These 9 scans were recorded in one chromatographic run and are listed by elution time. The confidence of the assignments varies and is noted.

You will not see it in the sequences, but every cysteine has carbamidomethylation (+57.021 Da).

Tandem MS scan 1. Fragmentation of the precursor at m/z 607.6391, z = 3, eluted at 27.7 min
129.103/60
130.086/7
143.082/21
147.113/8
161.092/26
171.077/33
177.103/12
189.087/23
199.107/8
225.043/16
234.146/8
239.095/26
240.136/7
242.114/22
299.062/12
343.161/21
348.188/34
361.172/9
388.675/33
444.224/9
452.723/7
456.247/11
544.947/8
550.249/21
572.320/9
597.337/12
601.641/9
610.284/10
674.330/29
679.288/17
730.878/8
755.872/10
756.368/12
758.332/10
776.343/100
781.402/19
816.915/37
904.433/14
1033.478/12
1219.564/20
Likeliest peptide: STATIKWEKPESDGGSK
Est. probability: 0.99
Peak labels:
y1-H2O	129.103
y1-NH3	130.086
y1	147.113
a2	161.092
b2-H2O	171.077
b2	189.087
y2	234.146
b3-H2O	242.114
b4-H2O	343.161
y4	348.188
b4	361.172
y8²⁺	388.675
internal KWE	444.224
y9²⁺	452.723
b5-H2O	456.247
y15³⁺	544.947
y6	550.249
internal KWEK	572.320
parent-H2O³⁺	601.641
y11²⁺	610.284
y12²⁺	674.330
y7	679.288
y13²⁺	730.878
y8-H2O	758.332
y8	776.343
y14²⁺	781.402
y15²⁺	816.915
y9	904.433
y10	1033.478
y11	1219.564

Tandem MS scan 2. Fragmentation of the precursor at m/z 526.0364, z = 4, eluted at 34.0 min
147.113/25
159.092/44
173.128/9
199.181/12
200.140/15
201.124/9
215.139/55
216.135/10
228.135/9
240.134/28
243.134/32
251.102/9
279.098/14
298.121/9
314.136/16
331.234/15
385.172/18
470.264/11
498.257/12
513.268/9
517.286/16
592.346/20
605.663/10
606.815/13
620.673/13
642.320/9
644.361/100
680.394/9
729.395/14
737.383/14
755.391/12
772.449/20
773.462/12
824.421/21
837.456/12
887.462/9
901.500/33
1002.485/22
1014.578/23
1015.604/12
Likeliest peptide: IEWSKNETVIEKPTDALK
Est. probability: 0.90
Peak labels:
y1	147.113
immonium W	159.092
internal TV-CO	173.128
internal TV	201.124
a2	215.139
internal SK	216.135
b2	243.134
internal PTD	314.136
y3	331.234
internal PTDA	385.172
internal PTDAL	498.257
y6	644.361
y7	772.449
y8	901.500
y9	1014.578

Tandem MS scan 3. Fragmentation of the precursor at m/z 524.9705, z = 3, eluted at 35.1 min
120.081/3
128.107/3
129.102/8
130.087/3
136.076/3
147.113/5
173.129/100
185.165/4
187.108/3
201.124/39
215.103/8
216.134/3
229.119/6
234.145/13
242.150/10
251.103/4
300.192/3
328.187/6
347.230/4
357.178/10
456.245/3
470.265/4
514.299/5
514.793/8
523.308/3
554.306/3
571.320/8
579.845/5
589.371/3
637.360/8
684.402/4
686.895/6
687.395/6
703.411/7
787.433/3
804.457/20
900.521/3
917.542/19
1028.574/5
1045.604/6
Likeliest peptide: SLVDLQLTNNKISK
Est. probability: 0.99
Peak labels:
y1-H2O	129.102
y1-NH3	130.087
y1	147.113
a2	173.129
internal VD-CO	187.108
b2	201.124
internal VD	215.103
y2-H2O	216.134
internal DL	229.119
y2	234.145
internal LQ	242.150
b3	300.192
internal LVD	328.187
y3	347.230
internal DLQ	357.178
internal VDLQ	456.245
internal DLQL	470.265
y9-H2O²⁺	514.299
y9-NH3²⁺	514.793
y9²⁺	523.308
y10²⁺	579.845
y5	589.371
y11²⁺	637.360
y12²⁺	686.895
y12²⁺ iso1	687.395
y6	703.411
y7-NH3	787.433
y7	804.457
y8-NH3	900.521
y8	917.542
y9-NH3	1028.574
y9	1045.604

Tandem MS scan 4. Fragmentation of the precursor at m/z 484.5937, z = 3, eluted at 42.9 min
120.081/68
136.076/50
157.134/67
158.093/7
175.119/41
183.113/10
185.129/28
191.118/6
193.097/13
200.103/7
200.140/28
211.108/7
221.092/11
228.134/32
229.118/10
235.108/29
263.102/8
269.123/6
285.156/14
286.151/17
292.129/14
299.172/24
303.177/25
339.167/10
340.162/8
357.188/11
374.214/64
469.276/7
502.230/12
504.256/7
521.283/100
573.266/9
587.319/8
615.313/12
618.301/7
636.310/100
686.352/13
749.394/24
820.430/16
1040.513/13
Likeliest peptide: ALNLGYALDFAQR
Est. probability: 0.99
Peak labels:
immonium F	120.081
immonium Y	136.076
a2	157.134
y1-NH3	158.093
y1	175.119
b2	185.129
internal GY-CO	193.097
internal AQ	200.103
internal LN-CO	200.140
internal GY	221.092
internal LN	228.134
internal LD	229.118
internal YA	235.108
internal DF	263.102
internal NLG	285.156
y2-NH3	286.151
internal GYA	292.129
b3	299.172
y2	303.177
y3-NH3	357.188
y3	374.214
b5	469.276
y4-NH3	504.256
y4	521.283
b6-NH3	615.313
y5-H2O	618.301
y5	636.310
b7-NH3	686.352
y6	749.394
y7	820.430
y9	1040.513

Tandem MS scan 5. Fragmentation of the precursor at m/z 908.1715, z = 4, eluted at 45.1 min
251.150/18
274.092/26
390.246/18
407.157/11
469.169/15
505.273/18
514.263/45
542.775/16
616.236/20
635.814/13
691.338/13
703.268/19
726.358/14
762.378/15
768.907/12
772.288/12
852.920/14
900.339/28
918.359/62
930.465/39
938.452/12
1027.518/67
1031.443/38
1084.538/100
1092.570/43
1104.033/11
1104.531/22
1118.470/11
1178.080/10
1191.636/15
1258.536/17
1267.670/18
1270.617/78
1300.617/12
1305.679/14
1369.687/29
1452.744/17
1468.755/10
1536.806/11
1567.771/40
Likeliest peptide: DTDHFSSQISGTFGQFYQDVVWGPPAAADDSKR
Est. probability: 0.99
Peak labels:
y3	390.246
internal YQD	407.157
b4	469.169
y4	505.273
y10²⁺	514.263
y11²⁺	542.775
b5	616.236
y12²⁺	635.814
y6	691.338
b6	703.268
y7	762.378
b7-H2O	772.288
b8	918.359
y9	930.465
y10	1027.518
b9	1031.443
y11	1084.538
y20²⁺	1104.033
y20²⁺ iso1	1104.531
b10	1118.470
b12-H2O	1258.536
y12	1270.617
y13	1369.687
y14	1468.755

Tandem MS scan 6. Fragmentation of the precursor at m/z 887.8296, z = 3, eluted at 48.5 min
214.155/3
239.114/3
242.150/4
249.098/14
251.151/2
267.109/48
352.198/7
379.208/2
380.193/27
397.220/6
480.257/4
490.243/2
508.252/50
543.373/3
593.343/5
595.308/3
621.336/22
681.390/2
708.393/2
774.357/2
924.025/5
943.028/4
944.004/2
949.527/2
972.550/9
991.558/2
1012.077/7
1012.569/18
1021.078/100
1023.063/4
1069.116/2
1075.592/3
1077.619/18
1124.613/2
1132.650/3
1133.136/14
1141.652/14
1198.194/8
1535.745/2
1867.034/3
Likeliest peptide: [Acetyl]-SHIQIPPGLTELLQGYTVEVLRR
Est. probability: 0.90
Peak labels:
internal IQ-CO	214.155
a2	239.114
internal IQ	242.150
b2-H2O	249.098
internal HI	251.151
b2	267.109
a3	352.198
internal HIQ	379.208
b3	380.193
a4	480.257
b4-H2O	490.243
b4	508.252
y4	543.373
a5	593.343
internal PPGLTE	595.308
b5	621.336
y16²⁺	924.025
y17²⁺	972.550
y18-H2O²⁺	1012.077
y18-NH3²⁺	1012.569
y18²⁺	1021.078
y19-NH3²⁺	1069.116
y9-NH3	1075.592
y19²⁺	1077.619
y20-H2O²⁺	1132.650
y20-NH3²⁺	1133.136
y20²⁺	1141.652
y21²⁺	1198.194

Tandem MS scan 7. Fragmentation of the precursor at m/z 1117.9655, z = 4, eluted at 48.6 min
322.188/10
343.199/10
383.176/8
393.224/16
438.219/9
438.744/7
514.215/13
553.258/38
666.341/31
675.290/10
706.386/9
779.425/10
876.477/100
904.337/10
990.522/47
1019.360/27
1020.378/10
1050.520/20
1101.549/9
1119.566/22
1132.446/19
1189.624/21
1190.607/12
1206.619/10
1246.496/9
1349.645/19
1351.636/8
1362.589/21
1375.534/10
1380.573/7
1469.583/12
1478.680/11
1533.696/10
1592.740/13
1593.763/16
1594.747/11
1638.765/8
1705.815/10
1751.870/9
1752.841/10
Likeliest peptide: NVIGGFECTCEEGFEPGPMM[Oxidation]TCEDINECAQNPLLCAFR
Est. probability: 0.45
Competing matches: NVIGGFECTCEEGFEPGPM[Oxidation]MTCEDINECAQNPLLCAFR (0.45)
The fragments leave the site open.
Peak labels, taking the likeliest candidate:
y2	322.188
internal PGPM	383.176
y3	393.224
y7²⁺	438.744
y4	553.258
y5	666.341
y6	779.425
y7	876.477
y8	990.522
y9-NH3	1101.549
y10	1189.624
y11	1349.645
y12	1478.680
y13	1592.740
y14	1705.815

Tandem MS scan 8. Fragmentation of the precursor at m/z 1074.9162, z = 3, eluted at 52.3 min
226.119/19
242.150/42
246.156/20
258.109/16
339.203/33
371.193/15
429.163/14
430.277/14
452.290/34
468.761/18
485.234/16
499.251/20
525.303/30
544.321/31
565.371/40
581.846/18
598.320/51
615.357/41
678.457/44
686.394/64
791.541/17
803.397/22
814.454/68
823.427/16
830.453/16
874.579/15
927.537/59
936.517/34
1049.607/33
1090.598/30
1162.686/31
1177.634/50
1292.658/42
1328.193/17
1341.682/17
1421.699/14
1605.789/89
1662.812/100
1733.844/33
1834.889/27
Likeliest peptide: IQEQVPQLLLLLTAGPSEDSYLQAANALAR
Est. probability: 0.99
Peak labels:
internal PQ	226.119
b2	242.150
y2	246.156
internal QE	258.109
internal PQL	339.203
b3	371.193
internal PSED	429.163
y4	430.277
internal PQLL	452.290
internal QEQV	485.234
b4	499.251
y5	544.321
internal PQLLL	565.371
b5	598.320
y6	615.357
internal PQLLLL	678.457
y7	686.394
y15²⁺	803.397
y8	814.454
b7	823.427
y9	927.537
b8	936.517
b9	1049.607
y10	1090.598
b10	1162.686
y11	1177.634
y12	1292.658
y13	1421.699
y15	1605.789
y16	1662.812
y17	1733.844
y18	1834.889

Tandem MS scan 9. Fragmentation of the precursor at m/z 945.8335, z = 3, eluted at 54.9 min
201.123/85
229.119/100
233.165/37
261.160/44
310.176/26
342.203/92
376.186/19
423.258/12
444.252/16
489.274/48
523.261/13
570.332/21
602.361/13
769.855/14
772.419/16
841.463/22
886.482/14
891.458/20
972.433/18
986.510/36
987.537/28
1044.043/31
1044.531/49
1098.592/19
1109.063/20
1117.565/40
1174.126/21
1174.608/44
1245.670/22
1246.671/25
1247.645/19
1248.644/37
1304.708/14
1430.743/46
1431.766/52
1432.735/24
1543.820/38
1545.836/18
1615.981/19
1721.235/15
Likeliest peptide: DILFLFDGSGNLLGQFSAVRDFLYK
Est. probability: 0.99
Peak labels:
a2	201.123
b2	229.119
internal LF-CO	233.165
internal LF	261.160
y2	310.176
b3	342.203
internal LFD	376.186
y3	423.258
b4	489.274
y4	570.332
b5	602.361
y13²⁺	772.419
y6	841.463
y18²⁺	986.510
y19²⁺	1044.043
y9	1098.592
y20-NH3²⁺	1109.063
y20²⁺	1117.565
y21²⁺	1174.126
y10	1245.670
y10 iso1	1246.671
y22²⁺	1247.645
y12	1430.743
y13	1543.820

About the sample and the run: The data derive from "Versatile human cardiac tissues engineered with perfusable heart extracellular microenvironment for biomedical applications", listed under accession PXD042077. Organism(s): Sus scrofa domesticus. Sample conditions: material: decellularized heart extracellular matrix hydrogel. Protein cleavage by trypsin. Fragmentation by HCD; spectra measured on Q Exactive HF.